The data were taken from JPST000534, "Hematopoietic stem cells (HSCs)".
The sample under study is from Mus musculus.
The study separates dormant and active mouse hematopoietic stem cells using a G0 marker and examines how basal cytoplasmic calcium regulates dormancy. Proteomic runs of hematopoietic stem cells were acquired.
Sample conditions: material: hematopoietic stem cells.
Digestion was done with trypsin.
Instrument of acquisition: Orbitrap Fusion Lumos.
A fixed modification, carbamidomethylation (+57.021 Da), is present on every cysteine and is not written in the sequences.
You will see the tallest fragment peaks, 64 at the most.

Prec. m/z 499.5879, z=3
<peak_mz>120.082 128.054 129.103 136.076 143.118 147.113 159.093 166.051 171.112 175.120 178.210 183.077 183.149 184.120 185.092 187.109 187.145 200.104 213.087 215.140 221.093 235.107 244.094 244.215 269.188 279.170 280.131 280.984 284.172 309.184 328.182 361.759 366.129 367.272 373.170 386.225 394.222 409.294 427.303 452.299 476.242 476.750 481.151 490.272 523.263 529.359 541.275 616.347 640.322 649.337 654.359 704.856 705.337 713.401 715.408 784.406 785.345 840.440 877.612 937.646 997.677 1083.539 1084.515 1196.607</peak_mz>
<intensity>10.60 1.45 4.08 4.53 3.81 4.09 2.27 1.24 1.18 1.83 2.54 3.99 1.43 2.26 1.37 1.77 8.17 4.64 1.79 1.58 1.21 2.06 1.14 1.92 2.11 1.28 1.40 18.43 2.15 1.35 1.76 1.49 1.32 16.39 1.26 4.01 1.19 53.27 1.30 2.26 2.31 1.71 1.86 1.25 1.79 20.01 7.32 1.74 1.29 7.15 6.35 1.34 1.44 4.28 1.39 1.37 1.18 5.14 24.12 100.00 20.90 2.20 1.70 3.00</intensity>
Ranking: {"AQTLDQWLEQHK": "probable, 90%"}
Precursor mass error: -0.0 ppm; Bonds covered: 7 of 11; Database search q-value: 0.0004; From protein: NmrA-like family domain-containing protein 1 (Nmral1, Q8K2T1); Protein's organism: Mus musculus; Neutral mass: 1495.742 Da; Order not shown by the fragments: A1-Q2, L4-Q6, E9-Q10
Fragment ions: 129.103 -> y(1)-H2O; 147.113 -> y(1); 159.093 -> imm W; 183.077 -> b(2)-NH3; 200.104 -> b(2); 284.172 -> y(2); 394.222 -> y(3)-H2O; 476.242 -> y(7)-NH3 2+; 523.263 -> y(4)-H2O; 541.275 -> y(4); 640.322 -> y(10)-H2O 2+; 649.337 -> y(10) 2+; 654.359 -> y(5); 704.856 -> y(11)-NH3 2+; 840.440 -> y(6); 1196.607 -> y(9)